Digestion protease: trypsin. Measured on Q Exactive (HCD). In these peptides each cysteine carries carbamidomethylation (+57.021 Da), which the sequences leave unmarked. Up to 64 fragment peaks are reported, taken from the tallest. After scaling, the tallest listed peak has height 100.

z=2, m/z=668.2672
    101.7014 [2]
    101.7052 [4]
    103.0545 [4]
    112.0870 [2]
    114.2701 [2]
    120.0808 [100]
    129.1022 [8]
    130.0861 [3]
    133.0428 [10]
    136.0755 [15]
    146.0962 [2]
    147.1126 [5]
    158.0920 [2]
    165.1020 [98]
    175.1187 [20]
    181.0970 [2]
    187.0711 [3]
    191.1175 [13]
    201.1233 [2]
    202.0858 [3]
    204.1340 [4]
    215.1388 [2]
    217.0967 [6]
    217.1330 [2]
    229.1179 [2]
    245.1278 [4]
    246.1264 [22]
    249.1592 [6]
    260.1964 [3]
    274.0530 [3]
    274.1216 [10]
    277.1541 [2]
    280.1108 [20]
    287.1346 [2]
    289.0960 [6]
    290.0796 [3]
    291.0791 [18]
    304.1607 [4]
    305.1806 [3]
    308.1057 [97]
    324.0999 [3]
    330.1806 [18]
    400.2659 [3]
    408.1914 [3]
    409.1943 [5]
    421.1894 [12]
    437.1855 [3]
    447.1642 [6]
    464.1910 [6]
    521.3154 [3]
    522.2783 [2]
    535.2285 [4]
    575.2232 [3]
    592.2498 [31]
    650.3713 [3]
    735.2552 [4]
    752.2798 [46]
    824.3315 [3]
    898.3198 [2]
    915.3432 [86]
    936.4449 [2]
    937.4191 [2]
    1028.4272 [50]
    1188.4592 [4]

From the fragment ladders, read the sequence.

The precursor, m/z 668.2672 with charge state 2+, has neutral mass 1334.520 Da.

y series (read from the C-terminus; start 19.018, water plus a proton):
y1 175.1187: +156.1009 = R
y2 304.1607: +129.0420 = E
y3 464.1910: +160.0303 = C(+57.02)
y4 535.2285: +71.0375 = A
y5 592.2498: +57.0213 = G
y6 752.2798: +160.0300 = C(+57.02)
y7 915.3432: +163.0634 = Y
y8 1028.4272: +113.0840 = L/I
y9 1188.4592: +160.0320 = C(+57.02)
Difference between MH+ and the last y ion: 147.07 = F

b series read N-terminus first; origin at a proton (1.007):
b2 308.1057: +307.0984 = a gap (could be C(+57.02) + F, in either order)
b3 421.1894: +113.0837 = L/I

This spectrum was matched to FCIYCGACER, which has a computed mass of 1334.521 Da. The ladders do not distinguish L from I.

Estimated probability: 0.99
Interpreted peaks:
120.0808,Imm-F
308.1057,b2
915.3432,y7
1028.4272,y8
752.2798,y6
592.2498,y5
246.1264,int(CI-CO)
280.1108,a2
175.1187,y1
136.0755,Imm-Y
421.1894,b3
274.1216,int(CI)
133.0428,Imm-C(cam)
249.1592,int(IY-CO)
447.1642,y3-NH3
464.1910,y3
289.0960,int(CGA)
735.2552,y6-NH3
1188.4592,y9
535.2285,y4
304.1607,y2
437.1855,int(CIY)
324.0999,int(YC)
575.2232,y5-NH3
290.0796,int(CE)
112.0870,Imm-R-NH3
287.1346,y2-NH3
277.1541,int(IY)
898.3198,y7-NH3
158.0920,y1-NH3